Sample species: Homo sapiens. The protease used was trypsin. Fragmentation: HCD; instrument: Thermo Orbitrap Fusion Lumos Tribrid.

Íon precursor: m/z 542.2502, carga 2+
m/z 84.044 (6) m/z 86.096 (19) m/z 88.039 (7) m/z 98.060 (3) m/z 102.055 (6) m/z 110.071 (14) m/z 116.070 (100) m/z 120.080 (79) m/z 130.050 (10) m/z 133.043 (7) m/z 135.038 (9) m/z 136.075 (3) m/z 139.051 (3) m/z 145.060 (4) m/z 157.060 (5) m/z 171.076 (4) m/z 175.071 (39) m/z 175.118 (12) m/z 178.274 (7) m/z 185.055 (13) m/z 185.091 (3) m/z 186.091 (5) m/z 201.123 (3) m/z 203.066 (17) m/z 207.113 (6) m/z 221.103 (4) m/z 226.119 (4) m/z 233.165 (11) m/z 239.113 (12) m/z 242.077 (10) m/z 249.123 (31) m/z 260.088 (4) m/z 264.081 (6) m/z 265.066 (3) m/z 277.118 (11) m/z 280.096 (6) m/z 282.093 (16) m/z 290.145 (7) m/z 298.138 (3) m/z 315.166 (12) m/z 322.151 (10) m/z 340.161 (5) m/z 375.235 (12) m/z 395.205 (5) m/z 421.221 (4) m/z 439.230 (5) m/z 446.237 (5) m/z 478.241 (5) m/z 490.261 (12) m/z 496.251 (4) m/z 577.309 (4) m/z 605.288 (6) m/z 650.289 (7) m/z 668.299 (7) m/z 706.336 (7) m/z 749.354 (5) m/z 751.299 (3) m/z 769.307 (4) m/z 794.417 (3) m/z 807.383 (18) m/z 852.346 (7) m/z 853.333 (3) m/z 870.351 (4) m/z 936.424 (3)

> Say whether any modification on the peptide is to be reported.
No reportable modification.

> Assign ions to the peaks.
175.118 [y1] | 375.235 [y3] | 490.261 [y4] | 605.288 [y5] | 706.336 [y6] | 807.383 [y7] | 936.424 [y8] | 277.118 [b2] | 249.123 [a2] | 84.044 [immonium E-H2O] | 86.096 [immonium L/I] | 88.039 [immonium D] | 102.055 [immonium E] | 120.080 [immonium F]

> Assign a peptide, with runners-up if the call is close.
FETTDDSLR - 99%